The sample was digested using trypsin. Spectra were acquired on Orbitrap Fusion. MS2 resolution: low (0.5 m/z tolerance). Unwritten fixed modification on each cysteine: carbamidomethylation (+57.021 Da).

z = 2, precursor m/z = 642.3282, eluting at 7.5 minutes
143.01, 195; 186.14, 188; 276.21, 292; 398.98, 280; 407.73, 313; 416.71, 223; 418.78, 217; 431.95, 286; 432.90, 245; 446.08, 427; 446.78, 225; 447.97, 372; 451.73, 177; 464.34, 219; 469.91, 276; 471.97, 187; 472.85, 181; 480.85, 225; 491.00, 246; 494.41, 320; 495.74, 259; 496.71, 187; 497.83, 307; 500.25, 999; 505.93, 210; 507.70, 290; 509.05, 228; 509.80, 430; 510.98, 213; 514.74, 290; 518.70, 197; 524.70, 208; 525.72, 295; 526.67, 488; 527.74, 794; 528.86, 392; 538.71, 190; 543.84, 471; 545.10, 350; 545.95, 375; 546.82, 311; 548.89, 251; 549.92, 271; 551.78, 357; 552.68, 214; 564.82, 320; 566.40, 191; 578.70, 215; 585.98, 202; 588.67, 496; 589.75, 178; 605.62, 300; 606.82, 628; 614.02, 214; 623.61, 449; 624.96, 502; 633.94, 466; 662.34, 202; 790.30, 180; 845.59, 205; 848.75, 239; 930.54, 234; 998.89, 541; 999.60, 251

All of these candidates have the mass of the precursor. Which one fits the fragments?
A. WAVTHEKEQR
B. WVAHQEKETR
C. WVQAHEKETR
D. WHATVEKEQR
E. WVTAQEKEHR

Candidate B: WVAHQEKETR. Tally of matched b and y ions: 4 for A, 8 for B, 5 for C, 5 for D and 4 for E.

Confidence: secure
Annotated peaks: y2 276.21, y7²⁺ 464.34, b4 494.41, y8²⁺ 500.25, y5 662.34, y6 790.30, y8 998.89